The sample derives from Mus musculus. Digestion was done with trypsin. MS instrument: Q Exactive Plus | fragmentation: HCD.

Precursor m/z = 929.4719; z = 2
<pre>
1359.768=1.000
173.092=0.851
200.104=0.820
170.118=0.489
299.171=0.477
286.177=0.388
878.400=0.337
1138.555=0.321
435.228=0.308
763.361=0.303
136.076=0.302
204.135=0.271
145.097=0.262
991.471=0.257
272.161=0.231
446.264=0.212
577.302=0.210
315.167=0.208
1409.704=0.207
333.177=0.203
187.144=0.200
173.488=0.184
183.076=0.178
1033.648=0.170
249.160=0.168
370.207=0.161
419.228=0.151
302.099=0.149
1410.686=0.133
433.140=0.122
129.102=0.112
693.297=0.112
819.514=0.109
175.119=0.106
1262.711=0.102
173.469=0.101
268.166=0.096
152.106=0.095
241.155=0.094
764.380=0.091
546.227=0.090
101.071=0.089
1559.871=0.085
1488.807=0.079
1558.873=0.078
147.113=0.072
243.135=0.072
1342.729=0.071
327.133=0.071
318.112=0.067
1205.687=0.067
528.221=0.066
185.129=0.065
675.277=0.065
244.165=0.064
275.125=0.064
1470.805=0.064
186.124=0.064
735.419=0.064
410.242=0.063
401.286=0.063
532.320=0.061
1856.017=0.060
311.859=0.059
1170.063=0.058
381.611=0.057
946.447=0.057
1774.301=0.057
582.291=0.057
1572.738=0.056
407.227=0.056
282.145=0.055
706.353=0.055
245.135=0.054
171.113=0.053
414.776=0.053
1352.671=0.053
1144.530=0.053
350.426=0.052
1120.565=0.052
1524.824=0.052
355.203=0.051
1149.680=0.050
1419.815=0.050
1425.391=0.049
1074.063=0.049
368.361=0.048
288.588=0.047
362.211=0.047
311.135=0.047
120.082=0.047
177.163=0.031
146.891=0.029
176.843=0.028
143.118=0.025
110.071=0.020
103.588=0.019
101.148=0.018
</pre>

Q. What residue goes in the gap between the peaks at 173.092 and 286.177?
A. The peaks are 113.085 apart, matching leucine or isoleucine (L/I) with residue mass 113.084.

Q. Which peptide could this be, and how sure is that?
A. TALYGK[hydroxyisobutyryl]FIDGEMLEGK (0.90)

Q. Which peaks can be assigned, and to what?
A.
147.113	y1
204.135	y2
333.177	y3
446.264	y4
577.302	y5
706.353	y6
763.361	y7
878.400	y8
991.471	y9
1138.555	y10
1352.671	y11
1409.704	y12
1572.738	y13
173.092	b2
286.177	b3
129.102	y1-H2O
186.124	y2-H2O
315.167	y3-H2O
268.166	b3-H2O
145.097	a2
302.099	int DGE
318.112	int GEM
419.228	int GK[hydroxyisobutyryl]F
433.140	int DGEM
435.228	int YGK[hydroxyisobutyryl]
582.291	int YGK[hydroxyisobutyryl]F
120.082	imm(F)
136.076	imm(Y)

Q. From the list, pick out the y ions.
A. y1, y2, y3, y4, y5, y6, y7, y8, y9, y10, y11, y12 and y13.